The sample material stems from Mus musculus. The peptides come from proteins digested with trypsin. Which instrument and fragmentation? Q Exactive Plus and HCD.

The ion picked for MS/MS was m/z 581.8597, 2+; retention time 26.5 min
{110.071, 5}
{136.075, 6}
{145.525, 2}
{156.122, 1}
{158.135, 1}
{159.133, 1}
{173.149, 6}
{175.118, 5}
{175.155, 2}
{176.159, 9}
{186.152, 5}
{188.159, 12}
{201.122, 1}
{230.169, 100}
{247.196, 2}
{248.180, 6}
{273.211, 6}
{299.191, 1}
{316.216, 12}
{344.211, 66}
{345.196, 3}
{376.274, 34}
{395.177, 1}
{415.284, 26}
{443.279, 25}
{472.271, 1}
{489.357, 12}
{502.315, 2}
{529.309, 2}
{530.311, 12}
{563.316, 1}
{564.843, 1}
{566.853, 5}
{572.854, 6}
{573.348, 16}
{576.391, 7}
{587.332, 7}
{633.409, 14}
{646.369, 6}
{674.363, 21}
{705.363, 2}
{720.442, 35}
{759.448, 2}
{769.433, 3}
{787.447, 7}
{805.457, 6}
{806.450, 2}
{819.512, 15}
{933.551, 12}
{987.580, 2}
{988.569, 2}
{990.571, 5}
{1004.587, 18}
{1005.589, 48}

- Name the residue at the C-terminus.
  Lysine, i.e. K.

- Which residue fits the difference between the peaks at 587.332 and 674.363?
  The gap amounts to 87.031; the matching residue is serine (S) at residue mass 87.032.

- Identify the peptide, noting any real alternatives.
  [TMT6plex]-NVSGSLK[TMT6plex]
Certainty: 99%

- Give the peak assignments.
  * 376.274 = y1
* 489.357 = y2
* 576.391 = y3
* 633.409 = y4
* 720.442 = y5
* 819.512 = y6
* 344.211 = b1
* 443.279 = b2
* 530.311 = b3
* 587.332 = b4
* 674.363 = b5
* 787.447 = b6
* 769.433 = b6-H2O
* 316.216 = a1
* 415.284 = a2
* 502.315 = a3
* 646.369 = a5
* 759.448 = a6
* 572.854 = parent-H2O(2+)
* 573.348 = parent-NH3(2+)
* 201.122 = int SL
* 230.169 = intact tag

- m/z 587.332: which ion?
  m/z: 587.332 | Ion: b4 | Description: the first 4 residues (NVSG), charge 1+